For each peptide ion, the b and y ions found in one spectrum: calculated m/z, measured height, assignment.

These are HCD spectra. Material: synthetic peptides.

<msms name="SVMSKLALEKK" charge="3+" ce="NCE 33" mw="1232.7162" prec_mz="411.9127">
<masses>147.113 187.108 259.171 275.208 294.689 318.148 323.683 351.231 404.250 405.180 415.279 458.795 517.334 524.315 533.275 573.849 588.372 646.359 701.456 829.551 916.583 1047.623</masses>
<heights>78 72 2 84 3 3 1 2 30 2 34 59 38 73 1 3 94 2 100 22 40 1</heights>
<ion>"y(1)" "b(2)" "y(4)++" "y(2)" "y(5)++" "b(3)" "b(6)++" "y(6)++" "y(3)" "b(4)" "y(7)++" "y(8)++" "y(4)" "y(9)++" "b(5)" "y(10)++" "y(5)" "b(6)" "y(6)" "y(7)" "y(8)" "y(9)"</ion>
</msms>

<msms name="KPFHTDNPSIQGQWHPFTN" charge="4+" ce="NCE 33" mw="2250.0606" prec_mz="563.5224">
<masses>133.061 226.155 234.108 342.166 363.682 373.223 381.177 420.704 465.217 469.230 478.230 510.282 512.746 569.288 611.330 615.289 633.317 661.828 726.357 801.368 840.400 986.448 1024.485 1137.569</masses>
<heights>100 4 17 2 3 3 5 28 5 21 17 4 45 8 4 4 4 3 10 7 27 7 8 4</heights>
<ion>"y(1)" "b(2)" "y(2)" "b(9)+++" "b(6)++" "b(3)" "y(3)" "b(7)++" "y(7)++" "b(8)++" "y(4)" "b(4)" "b(9)++" "b(10)++" "b(5)" "y(5)" "b(11)++" "b(12)++" "b(6)" "y(6)" "b(7)" "y(8)" "b(9)" "b(10)"</ion>
</msms>

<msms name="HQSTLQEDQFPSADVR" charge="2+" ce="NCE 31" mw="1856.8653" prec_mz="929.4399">
<masses>175.119 266.125 274.187 353.157 389.214 454.204 547.283 567.289 644.336 695.347 791.405 824.390 860.910 919.463 939.417 1034.490 1067.475 1163.533 1214.544 1291.591 1404.675 1505.723 1584.693 1592.755 1720.814</masses>
<heights>12 64 100 9 3 5 3 7 43 9 14 7 3 33 14 21 7 21 19 22 12 12 10 45 3</heights>
<ion>"y(1)" "b(2)" "y(2)" "b(3)" "y(3)" "b(4)" "y(5)" "b(5)" "y(6)" "b(6)" "y(7)" "b(7)" "y(15)++" "y(8)" "b(8)" "y(9)" "b(9)" "y(10)" "b(10)" "y(11)" "y(12)" "y(13)" "b(14)" "y(14)" "y(15)"</ion>
</msms>

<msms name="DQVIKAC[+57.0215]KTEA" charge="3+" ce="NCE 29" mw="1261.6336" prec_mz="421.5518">
<masses>219.098 244.093 320.145 340.158 343.161 404.205 448.240 460.747 510.281 574.311 608.271 679.308 807.403 920.487</masses>
<heights>2 60 3 3 5 95 8 100 79 2 12 32 27 2</heights>
<ion>"y(2)" "b(2)" "y(3)" "y(6)++" "b(3)" "y(7)++" "y(4)" "y(8)++" "y(9)++" "y(10)++" "y(5)" "y(6)" "y(7)" "y(8)"</ion>
</msms>